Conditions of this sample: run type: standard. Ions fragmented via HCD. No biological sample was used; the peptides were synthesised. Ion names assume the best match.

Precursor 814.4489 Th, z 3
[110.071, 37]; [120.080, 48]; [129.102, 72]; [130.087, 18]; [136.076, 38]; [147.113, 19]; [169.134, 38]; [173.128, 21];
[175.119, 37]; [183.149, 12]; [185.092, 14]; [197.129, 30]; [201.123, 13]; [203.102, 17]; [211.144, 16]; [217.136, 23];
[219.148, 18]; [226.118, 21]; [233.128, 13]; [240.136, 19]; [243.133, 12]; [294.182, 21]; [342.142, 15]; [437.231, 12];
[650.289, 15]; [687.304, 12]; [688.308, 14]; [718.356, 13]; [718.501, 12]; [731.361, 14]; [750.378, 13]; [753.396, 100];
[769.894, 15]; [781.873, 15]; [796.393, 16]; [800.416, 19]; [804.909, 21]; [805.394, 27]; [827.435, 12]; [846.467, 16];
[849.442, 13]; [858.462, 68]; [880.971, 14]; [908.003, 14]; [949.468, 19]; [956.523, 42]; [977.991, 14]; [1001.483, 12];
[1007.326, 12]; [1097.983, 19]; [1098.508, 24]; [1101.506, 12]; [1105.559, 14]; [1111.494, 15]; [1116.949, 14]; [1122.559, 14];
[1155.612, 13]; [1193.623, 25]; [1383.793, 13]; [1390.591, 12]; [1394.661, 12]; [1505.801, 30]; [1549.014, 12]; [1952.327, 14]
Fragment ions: immonium H (110.071); immonium F (120.080); y1-H2O (129.102); y1-NH3 (130.087); y1 (147.113); a2 (219.148); PVP internal (294.182); y13++ (753.396); y15-H2O++ (849.442); y15++ (858.462); y16++ (908.003); y17++ (956.523); y10 (1193.623); y13 (1505.801)
Match: VFSPVPVPLPTNPTTQHPTRQK
ID confidence: fairly confident
PTMs: none; Chemical formula: C111H177N31O31; Calculated mass: 2440.3227 Da; Observed mass: 2440.325 Da; Order not fixed by the main ion series: V1-V5, P8-L9, P10-N12, P13-Q21